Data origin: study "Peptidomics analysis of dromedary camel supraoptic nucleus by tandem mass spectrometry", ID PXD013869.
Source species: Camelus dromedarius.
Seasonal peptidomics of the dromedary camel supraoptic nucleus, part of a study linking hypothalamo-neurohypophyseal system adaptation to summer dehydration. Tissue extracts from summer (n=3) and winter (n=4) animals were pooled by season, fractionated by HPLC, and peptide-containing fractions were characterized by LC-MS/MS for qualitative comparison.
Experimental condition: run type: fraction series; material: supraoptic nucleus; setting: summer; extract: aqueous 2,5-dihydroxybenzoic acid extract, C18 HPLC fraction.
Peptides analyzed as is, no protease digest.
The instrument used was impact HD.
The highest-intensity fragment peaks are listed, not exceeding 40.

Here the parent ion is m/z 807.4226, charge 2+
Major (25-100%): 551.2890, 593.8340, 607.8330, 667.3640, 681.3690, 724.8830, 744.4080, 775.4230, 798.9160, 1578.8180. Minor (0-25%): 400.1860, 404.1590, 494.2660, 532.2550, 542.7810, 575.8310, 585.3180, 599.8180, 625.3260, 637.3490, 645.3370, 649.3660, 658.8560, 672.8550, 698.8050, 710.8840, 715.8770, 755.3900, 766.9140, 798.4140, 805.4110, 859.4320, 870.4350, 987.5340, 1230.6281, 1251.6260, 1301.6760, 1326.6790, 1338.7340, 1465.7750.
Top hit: M[+15.9949]QQKLVDKNIFSF 99%
Modifications: oxidation on M1 | Precursor mass error: +1.4 ppm | Intensity explained: 62% | Cleavages seen: 11 of 12 | Protein: Cathepsin D (Cadr_000030493, A0A5N4BY99) | Residues: 217-229 | Taxon: Camelus dromedarius | Observed mass: 1612.831 Da | Order not shown by the fragments: M1-Q2
Assigned peaks:
- y3+, 400.1860
- b3+, 404.1590
- b8++, 494.2660
- b4+, 532.2550
- b9-NH3++, 542.7810
- b9++, 551.2890
- b10++, 607.8330
- b5+, 645.3370
- b11-NH3++, 672.8550
- b11++, 681.3690
- b12-H2O++, 715.8770
- b12++, 724.8830
- b6+, 744.4080
- precursor-CH4SO++, 775.4230
- precursor-H2O++, 798.4140
- precursor-NH3++, 798.9160
- b7+, 859.4320
- y7+, 870.4350
- b8+, 987.5340
- y11+, 1338.7340